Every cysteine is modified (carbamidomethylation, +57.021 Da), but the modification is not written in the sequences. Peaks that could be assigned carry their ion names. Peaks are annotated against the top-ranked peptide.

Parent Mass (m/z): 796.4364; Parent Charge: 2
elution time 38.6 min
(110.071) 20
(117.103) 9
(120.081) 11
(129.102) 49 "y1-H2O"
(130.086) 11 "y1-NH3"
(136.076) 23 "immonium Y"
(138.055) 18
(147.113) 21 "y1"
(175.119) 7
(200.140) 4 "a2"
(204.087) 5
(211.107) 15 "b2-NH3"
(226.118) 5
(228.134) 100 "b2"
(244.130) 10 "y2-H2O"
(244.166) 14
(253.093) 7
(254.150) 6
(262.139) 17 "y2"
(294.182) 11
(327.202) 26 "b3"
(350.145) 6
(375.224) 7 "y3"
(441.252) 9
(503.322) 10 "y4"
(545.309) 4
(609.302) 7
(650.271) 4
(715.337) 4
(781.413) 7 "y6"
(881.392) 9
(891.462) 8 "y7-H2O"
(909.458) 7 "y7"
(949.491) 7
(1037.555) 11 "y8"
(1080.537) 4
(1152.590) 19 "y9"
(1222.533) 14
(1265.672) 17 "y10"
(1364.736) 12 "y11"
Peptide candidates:
- VQVIDKQYDKLDK (99%)
PTMs: none | Formula: C71H118N18O23 | Calculated monoisotopic mass: 1590.8617 Da | Explained intensity: 68% | Cleavages seen: 10 of 12 | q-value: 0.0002 | Precursor neutral mass: 1590.858 Da | Order not shown by the fragments: V1-Q2, Y8-D9

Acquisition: Taxon: Arabidopsis thaliana. The study sought candidate interactors of post-Golgi Rab GTPases in Arabidopsis roots. GFP-tagged RAB-A5c, RAB-A2a and RAB-G3f were pulled down with anti-GFP beads from crosslinked microsomes, with untagged wild-type Col-0 plants as control, about three replicates per line. Interactor lists were ranked by comparing the proteomes. The protease here was trypsin. Spectra from Q Exactive.